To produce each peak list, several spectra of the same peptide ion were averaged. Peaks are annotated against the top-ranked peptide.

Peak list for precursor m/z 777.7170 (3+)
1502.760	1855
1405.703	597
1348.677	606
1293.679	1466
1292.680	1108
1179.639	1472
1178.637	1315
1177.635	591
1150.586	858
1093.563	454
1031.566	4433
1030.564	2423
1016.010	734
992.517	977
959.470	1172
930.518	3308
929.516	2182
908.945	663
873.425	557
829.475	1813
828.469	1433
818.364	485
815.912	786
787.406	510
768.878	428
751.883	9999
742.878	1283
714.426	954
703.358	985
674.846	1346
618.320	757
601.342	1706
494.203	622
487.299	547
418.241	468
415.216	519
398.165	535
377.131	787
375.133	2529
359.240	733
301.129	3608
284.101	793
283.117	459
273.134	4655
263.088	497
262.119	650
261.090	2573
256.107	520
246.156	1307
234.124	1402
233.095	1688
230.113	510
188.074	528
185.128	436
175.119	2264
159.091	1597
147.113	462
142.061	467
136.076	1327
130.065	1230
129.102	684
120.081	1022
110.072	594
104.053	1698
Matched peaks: [(751.883, "y15^2"), (273.134, "a2"), (301.129, "b2"), (175.119, "y1"), (1502.760, "y15"), (159.091, "immonium W"), (674.846, "y13^2"), (742.878, "y15-18^2"), (959.470, "y20^2"), (120.081, "immonium F"), (703.358, "y14^2"), (992.517, "y9"), (1150.586, "y11"), (284.101, "b2-17"), (815.912, "y17^2"), (618.320, "y5"), (1016.010, "y21^2"), (908.945, "y19^2"), (262.119, "internal GGF"), (1348.677, "y13"), (1405.703, "y14"), (873.425, "y18^2"), (787.406, "y16^2"), (418.241, "y3"), (283.117, "b2-18"), (1093.563, "y10"), (185.128, "internal IA")]
Putative IDs:
- NWLTADGAPGPTGTGGFIAEKDR (confidence 99%)
Modifications: none
Formula: C102H155N29O34
Monoisotopic mass: 2330.1291 Da
Matched intensity: 46%
Source protein: Glutathionyl-hydroquinone reductase YqjG (yqjG, P42620)
Residues: 32-54
Species: Escherichia coli

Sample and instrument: Sample: Escherichia coli. Fragment ions were generated by HCD.